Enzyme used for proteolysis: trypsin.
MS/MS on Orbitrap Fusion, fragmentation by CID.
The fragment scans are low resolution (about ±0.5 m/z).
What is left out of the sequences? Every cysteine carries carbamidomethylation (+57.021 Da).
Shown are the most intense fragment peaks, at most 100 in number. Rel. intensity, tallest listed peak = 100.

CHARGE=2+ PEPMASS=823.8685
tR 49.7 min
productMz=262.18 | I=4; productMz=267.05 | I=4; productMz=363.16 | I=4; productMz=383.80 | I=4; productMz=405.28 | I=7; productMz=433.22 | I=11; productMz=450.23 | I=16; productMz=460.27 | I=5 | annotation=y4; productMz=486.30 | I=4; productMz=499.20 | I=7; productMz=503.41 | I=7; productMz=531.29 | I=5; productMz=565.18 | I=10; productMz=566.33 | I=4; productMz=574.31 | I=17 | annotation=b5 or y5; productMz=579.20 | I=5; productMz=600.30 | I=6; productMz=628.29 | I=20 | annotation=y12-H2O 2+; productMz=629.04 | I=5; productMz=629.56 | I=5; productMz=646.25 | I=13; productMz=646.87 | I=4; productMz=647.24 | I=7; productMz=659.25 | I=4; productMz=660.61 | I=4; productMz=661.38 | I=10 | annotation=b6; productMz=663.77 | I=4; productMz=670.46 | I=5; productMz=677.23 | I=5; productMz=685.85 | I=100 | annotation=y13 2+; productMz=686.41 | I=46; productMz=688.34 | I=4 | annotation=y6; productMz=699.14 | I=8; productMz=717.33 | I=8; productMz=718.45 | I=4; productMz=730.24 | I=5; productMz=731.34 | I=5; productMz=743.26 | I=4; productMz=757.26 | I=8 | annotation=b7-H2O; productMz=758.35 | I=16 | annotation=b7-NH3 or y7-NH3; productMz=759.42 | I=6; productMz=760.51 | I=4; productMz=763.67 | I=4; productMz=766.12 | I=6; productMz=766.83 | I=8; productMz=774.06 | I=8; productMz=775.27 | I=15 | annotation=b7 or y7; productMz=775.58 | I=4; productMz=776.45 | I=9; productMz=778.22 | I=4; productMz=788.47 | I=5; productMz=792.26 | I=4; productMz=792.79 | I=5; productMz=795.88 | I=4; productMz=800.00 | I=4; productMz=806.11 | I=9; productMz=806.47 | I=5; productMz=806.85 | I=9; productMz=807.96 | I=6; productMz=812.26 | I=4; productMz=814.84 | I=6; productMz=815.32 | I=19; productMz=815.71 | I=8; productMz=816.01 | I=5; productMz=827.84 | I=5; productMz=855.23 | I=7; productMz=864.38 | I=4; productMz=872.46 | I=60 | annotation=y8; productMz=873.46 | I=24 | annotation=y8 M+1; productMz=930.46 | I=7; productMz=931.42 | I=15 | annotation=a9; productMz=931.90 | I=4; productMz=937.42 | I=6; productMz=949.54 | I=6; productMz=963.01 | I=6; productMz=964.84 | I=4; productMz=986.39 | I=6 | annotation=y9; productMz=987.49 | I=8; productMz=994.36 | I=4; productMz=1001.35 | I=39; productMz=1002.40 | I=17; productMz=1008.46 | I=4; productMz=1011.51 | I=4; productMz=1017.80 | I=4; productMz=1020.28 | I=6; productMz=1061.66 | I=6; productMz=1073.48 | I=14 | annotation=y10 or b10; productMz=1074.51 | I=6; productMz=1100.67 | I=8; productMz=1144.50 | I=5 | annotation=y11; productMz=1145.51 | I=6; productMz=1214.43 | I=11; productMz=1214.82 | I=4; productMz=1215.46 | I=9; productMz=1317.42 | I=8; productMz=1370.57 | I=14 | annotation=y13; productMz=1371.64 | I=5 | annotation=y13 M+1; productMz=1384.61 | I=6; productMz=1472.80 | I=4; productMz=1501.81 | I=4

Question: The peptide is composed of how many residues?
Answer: Length: 15 residues.

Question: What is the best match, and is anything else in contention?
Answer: FEPEASNPSNNGLDR [99%]

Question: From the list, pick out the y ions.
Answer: y4, y6, y8, y9, y11 and y13.

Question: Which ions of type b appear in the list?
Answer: b6.

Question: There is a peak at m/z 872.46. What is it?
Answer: The identity of the m/z 872.46 peak is y8: the last 8 residues (PSNNGLDR), charge 1+.